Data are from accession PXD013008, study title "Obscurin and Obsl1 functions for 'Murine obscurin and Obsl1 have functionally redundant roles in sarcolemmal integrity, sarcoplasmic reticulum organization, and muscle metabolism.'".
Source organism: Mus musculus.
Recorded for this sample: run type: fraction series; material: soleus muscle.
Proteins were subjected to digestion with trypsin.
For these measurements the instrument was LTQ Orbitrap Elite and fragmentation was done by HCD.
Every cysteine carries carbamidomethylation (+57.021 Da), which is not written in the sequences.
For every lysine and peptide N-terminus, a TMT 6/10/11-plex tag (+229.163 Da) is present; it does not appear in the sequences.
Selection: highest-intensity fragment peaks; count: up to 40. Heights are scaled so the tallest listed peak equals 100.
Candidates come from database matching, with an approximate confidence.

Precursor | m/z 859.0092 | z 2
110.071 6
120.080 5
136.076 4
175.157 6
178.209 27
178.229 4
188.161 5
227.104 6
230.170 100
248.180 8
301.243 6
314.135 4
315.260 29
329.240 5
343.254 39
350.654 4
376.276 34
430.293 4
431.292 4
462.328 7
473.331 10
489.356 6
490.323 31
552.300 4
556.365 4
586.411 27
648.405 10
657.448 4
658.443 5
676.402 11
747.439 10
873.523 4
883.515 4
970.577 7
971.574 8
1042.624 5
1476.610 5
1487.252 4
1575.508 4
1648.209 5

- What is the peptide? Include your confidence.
  * IFWAPESAPLK - near certain, 99%

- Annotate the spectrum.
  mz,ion
120.080,imm. F
227.104,internal PE
230.170,tag ion
314.135,internal PES
315.260,a1
343.254,b1
376.276,y1
462.328,a2
489.356,y2
490.323,b2
586.411,y3
648.405,a3
657.448,y4
676.402,b3
747.439,b4
873.523,y6
970.577,y7
971.574,y7 13C

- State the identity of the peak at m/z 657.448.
  m/z 657.448 is y4: the last 4 residues (APLK), charge 1+.

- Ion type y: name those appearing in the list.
  y1, y2, y3, y4, y6 and y7.